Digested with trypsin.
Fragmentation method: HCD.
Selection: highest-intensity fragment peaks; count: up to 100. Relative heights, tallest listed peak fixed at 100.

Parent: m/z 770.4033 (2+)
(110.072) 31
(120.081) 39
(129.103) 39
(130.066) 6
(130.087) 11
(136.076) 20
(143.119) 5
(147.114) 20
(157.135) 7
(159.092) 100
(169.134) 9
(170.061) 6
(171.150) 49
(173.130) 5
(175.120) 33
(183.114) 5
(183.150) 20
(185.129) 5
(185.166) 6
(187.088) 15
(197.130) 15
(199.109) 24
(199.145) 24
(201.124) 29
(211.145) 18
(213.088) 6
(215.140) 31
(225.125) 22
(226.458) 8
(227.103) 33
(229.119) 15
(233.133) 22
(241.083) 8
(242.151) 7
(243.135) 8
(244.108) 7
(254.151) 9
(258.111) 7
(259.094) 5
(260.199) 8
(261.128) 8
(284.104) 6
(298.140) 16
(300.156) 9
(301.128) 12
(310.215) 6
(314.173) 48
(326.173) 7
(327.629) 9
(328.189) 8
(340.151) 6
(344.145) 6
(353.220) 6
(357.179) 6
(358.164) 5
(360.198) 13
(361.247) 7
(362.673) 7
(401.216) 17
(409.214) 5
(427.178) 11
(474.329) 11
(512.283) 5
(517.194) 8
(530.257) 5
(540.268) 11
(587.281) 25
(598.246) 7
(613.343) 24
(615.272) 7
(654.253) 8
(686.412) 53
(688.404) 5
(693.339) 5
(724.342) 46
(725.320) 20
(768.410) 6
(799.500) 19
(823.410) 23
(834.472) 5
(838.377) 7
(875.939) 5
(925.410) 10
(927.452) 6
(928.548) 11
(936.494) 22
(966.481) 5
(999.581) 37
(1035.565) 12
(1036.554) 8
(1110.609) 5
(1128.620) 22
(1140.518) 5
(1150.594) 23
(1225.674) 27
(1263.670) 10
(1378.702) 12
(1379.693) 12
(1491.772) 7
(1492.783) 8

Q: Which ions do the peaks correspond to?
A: 147.114: y1 | 260.199: y2 | 361.247: y3 | 474.329: y4 | 686.412: y6 | 799.500: y7 | 928.548: y8 | 999.581: y9 | 1128.620: y10 | 1225.674: y11 | 613.343: y11 2+ | 129.103: y1-H2O | 130.087: y1-NH3 | 1110.609: y10-H2O | 298.140: internal-PEA | 314.173: internal-AEL | 326.173: internal-LPD | 540.268: internal-PEAEL | 159.092: imm. W

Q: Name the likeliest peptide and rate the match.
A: AGWPEAELPDLTLK
Estimated confidence: near certain, 99%

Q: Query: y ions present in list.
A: y1, y2, y3, y4, y6, y7, y8, y9, y10 and y11.